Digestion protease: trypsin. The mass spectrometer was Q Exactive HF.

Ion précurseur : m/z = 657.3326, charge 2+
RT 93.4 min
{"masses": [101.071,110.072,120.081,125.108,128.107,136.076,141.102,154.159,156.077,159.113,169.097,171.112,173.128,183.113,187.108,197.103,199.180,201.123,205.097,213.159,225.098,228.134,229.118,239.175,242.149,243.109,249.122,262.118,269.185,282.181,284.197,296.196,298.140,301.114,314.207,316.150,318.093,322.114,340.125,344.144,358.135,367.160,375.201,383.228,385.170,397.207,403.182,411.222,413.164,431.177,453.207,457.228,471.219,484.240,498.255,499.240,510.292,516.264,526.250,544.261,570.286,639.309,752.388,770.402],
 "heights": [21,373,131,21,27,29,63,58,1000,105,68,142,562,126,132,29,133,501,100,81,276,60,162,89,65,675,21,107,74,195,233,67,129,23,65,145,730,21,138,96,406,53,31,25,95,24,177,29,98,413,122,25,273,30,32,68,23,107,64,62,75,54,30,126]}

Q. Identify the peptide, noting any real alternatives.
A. ISDDILSVLDSH (0.99)

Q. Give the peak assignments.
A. imm H 110.07, y1+ 156.08, internal-SV-CO 159.11, internal-SV-H2O 169.10, a2+ 173.13, b2-H2O+ 183.11, internal-SV 187.11, b2+ 201.12, internal-VL 213.16, y2-H2O+ 225.10, internal-DI 229.12, y2+ 243.11, internal-ILS-H2O 296.20, b3-H2O+ 298.14, internal-ILS 314.21, b3+ 316.15, internal-SDD 318.09, y3-H2O+ 340.13, internal-DDI 344.14, y3+ 358.14, a4+ 403.18, b4-H2O+ 413.16, b4+ 431.18, y4-H2O+ 453.21, internal-DDIL 457.23, y4+ 471.22, a5+ 516.26, b5-H2O+ 526.25, b5+ 544.26, y5+ 570.29, y6-H2O+ 639.31, y7-H2O+ 752.39, y7+ 770.40

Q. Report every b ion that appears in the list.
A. b2, b3, b4 and b5.